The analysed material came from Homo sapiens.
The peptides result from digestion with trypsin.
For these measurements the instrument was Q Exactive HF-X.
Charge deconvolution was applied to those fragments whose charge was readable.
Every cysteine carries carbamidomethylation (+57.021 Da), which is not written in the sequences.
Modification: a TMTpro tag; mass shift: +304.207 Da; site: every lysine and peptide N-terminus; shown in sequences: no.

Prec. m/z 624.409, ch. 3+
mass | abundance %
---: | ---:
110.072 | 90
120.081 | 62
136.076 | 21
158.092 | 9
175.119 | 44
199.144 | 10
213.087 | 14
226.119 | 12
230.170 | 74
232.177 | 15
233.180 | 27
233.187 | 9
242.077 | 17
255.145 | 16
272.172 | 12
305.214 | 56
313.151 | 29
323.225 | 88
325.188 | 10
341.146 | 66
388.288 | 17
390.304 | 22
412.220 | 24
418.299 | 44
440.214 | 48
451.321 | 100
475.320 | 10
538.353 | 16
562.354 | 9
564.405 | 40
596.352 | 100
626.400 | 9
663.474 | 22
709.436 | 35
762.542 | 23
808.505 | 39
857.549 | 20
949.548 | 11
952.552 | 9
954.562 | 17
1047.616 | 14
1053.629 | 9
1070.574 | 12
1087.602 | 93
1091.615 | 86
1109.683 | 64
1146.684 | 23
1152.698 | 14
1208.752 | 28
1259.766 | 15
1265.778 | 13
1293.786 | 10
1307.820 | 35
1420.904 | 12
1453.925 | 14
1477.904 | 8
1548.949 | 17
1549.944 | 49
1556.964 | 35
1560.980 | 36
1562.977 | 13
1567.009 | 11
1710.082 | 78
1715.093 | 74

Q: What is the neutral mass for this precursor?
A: Neutral mass = 3 × (m/z − 1.00728) = 1870.205 Da.

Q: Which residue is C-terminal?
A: That is lysine (K).

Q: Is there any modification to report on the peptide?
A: No modifications to list.

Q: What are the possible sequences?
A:
* LGSKDVVIK (confidence 99%)

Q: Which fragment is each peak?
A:
* 305.214 = whole tag
* 390.304 = a1
* 418.299 = b1
* 451.321 = y1
* 475.320 = b2
* 562.354 = b3
* 564.405 = y2
* 663.474 = y3
* 762.542 = y4
* 1109.683 = b5
* 1208.752 = b6
* 1307.820 = b7
* 1420.904 = b8
* 1453.925 = y8

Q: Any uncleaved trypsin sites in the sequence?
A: The number of missed sites is 1: after K4.

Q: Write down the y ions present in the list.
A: y1, y2, y3, y4 and y8.

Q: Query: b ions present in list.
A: b1, b2, b3, b5, b6, b7 and b8.

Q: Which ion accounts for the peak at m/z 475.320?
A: For m/z 475.320, the assignment is b2: the first 2 residues (LG), charge 1+.